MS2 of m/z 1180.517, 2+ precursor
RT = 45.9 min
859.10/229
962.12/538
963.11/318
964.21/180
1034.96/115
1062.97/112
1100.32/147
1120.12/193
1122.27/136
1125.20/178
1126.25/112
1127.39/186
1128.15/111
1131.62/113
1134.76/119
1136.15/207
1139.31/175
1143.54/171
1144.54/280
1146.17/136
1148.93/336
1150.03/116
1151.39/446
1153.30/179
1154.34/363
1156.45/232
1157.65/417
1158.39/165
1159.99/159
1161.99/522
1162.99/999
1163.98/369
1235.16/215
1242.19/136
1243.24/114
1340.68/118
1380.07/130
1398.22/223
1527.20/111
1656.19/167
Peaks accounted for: 962.12 [y9+], 1120.12 [y11+], 1235.16 [y12+], 1527.20 [y14+], 1125.20 [b10+], 1398.22 [b13+], 963.11 [y9+ isotope], 1126.25 [b10+ isotope]
Likeliest peptide: M[Oxidation]LSDGAIEYEDGTPATESQMAK, uncertain

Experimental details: The proteins had been digested by trypsin. Fragmentation mode: CID. Expect fragment mass errors of up to 0.5 m/z.